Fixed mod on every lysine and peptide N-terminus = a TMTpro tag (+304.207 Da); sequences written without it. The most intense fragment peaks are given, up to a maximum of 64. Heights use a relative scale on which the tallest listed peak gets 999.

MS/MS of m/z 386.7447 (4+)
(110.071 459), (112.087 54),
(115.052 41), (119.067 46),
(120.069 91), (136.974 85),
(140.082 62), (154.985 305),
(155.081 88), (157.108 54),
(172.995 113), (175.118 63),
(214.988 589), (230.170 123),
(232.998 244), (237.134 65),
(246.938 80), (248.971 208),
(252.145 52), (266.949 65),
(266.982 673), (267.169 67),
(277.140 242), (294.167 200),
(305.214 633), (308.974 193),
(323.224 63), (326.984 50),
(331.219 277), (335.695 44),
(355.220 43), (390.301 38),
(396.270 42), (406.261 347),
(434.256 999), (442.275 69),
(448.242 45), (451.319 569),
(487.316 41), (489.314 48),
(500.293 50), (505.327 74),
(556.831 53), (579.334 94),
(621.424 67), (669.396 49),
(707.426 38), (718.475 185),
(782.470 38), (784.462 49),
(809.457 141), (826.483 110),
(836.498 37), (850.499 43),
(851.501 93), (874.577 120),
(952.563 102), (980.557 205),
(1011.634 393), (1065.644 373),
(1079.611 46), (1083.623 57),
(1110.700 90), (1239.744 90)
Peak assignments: y1 = 451.319; y3 = 621.424; y4 = 718.475; y5 = 874.577; y6 = 1011.634; y7 = 1110.700; b1 = 434.256; b3(2+) = 335.695; b4 = 826.483; b6 = 980.557; b4-NH3 = 809.457; a1 = 406.261; a2 = 505.327; a6 = 952.563; internal HRPG = 448.242; immonium H = 110.071; immonium R-NH3 = 112.087; cleaved tag = 305.214
Best hit: EVHRPGLK
How sure: 99%
Modified residues: only the fixed ones
Precursor mass error: +0.4 ppm
Intensity explained: 46%
Bonds covered: 7 of 7
Protein: Large ribosomal subunit protein uL3-like (Rpl3l, E9PWZ3)
Position in protein: 59-66
Taxon: Mus musculus
Observed mass: 1542.950 Da

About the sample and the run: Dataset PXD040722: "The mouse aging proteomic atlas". Sample species: Mus musculus. Conditions of this sample: strain: C57BL/6J; genotype: wild type; mixed in run: ages 6, 15, 24 and 30 months. The protease here was trypsin. Spectra from Orbitrap Fusion Lumos.